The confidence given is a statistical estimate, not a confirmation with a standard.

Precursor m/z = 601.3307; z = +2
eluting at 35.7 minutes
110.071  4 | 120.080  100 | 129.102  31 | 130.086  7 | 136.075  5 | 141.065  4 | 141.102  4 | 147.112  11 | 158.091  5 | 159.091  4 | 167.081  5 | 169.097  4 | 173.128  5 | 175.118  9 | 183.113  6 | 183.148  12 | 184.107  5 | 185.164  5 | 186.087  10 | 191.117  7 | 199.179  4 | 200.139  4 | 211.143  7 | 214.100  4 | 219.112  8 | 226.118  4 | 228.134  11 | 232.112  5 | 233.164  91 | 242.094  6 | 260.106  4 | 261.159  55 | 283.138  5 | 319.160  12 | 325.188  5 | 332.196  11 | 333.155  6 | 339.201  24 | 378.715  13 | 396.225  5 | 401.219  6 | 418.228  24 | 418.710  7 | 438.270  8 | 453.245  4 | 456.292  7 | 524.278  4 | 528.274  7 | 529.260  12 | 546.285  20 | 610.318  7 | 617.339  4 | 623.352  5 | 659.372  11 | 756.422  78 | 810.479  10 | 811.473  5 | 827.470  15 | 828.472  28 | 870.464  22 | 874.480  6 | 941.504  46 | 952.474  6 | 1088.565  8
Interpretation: LFANPIQVGDK
Estimated probability: 99%
Mods: none
Intensity explained: 78%
Cleavages seen: 9 of 10
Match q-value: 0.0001
Measured neutral mass: 1200.647 Da
Peak assignments:
m/z 120.080: immonium F
m/z 129.102: y1-H2O
m/z 130.086: y1-NH3
m/z 147.112: y1
m/z 158.091: int AN-CO
m/z 183.148: int PI-CO
m/z 186.087: int AN
m/z 191.117: int FA-CO
m/z 200.139: int QV-CO
m/z 211.143: int PI
m/z 219.112: int FA
m/z 228.134: int QV
m/z 233.164: a2
m/z 261.159: b2
m/z 283.138: int ANP
m/z 319.160: y3
m/z 325.188: int NPI
m/z 332.196: b3
m/z 333.155: int FAN
m/z 339.201: int PIQ
m/z 378.715: y7++
m/z 396.225: int ANPI
m/z 418.228: y4
m/z 438.270: int PIQV
m/z 453.245: int NPIQ
m/z 528.274: y5-H2O
m/z 529.260: y5-NH3
m/z 546.285: y5
m/z 610.318: int PIQVGD
m/z 659.372: y6
m/z 756.422: y7
m/z 870.464: y8
m/z 941.504: y9
m/z 1088.565: y10

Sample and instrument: Protein digestion was performed with trypsin. Fragment spectra were generated by HCD and measured on Orbitrap Exploris 480.